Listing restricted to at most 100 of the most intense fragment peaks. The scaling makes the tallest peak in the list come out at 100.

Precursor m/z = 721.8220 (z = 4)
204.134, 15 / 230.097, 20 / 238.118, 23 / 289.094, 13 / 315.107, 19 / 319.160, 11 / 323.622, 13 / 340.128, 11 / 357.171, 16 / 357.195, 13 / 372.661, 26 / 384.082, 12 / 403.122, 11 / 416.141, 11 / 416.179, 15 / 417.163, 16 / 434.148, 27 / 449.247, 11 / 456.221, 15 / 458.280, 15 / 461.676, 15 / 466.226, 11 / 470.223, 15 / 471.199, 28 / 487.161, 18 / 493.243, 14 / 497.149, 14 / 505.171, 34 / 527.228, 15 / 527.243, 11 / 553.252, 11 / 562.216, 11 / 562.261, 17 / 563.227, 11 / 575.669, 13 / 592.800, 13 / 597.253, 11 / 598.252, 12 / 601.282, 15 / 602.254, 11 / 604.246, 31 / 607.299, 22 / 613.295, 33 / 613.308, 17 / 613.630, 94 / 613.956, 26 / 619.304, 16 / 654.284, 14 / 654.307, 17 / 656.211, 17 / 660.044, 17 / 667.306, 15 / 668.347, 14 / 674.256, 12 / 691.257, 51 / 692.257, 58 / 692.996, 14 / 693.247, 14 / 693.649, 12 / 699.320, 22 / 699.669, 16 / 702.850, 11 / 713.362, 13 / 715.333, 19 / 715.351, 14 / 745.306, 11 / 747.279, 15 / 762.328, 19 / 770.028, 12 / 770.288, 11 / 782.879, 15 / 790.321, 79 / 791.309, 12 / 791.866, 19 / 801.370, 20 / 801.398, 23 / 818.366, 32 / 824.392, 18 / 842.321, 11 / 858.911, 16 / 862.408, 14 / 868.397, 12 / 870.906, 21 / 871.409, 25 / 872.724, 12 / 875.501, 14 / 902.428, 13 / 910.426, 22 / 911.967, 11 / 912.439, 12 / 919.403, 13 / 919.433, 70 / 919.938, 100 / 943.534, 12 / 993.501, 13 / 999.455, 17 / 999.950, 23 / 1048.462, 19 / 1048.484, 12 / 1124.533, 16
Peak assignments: 204.134: y2+; 319.160: y3+; 466.226: y4+; 654.307: y6+; 801.370: y7+; 562.261: y11++; 668.347: y13++; 791.866: y15++; 870.906: y17++; 919.433: y18++; 613.295: y18+++; 999.455: y19++; 434.148: b3+; 562.216: b4+; 691.257: b5+; 790.321: b6+; 1048.484: y10-H2O+; 553.252: y11-H2O++; 702.850: y14-H2O++; 782.879: y15-H2O++; 862.408: y17-NH3++; 910.426: y18-H2O++; 416.141: b3-H2O+; 762.328: a6+; 505.171: internal-SC[Carbamidomethyl]QE; 871.409: y17++ iso1; 919.938: y18++ iso1; 999.950: y19++ iso1
Possible sequences:
#1 WSC[Carbamidomethyl]QEVPC[Carbamidomethyl]PGTC[Carbamidomethyl]SVLGGAHFSTFDGK | 99%
Mass error: +6.0 ppm | Explained intensity: 37% | Cleavages seen: 15 of 25 | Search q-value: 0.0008 | From protein: Mucin-5AC (MUC5AC, P98088) | Protein positions: 423-448 | Precursor neutral mass: 2883.259 Da

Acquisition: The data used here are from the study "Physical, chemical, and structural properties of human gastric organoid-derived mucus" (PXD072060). Species listed for the study: Homo sapiens and Sus scrofa domesticus. The sample was digested using trypsin. The peptides were measured on Bruker Daltonics timsTOF series.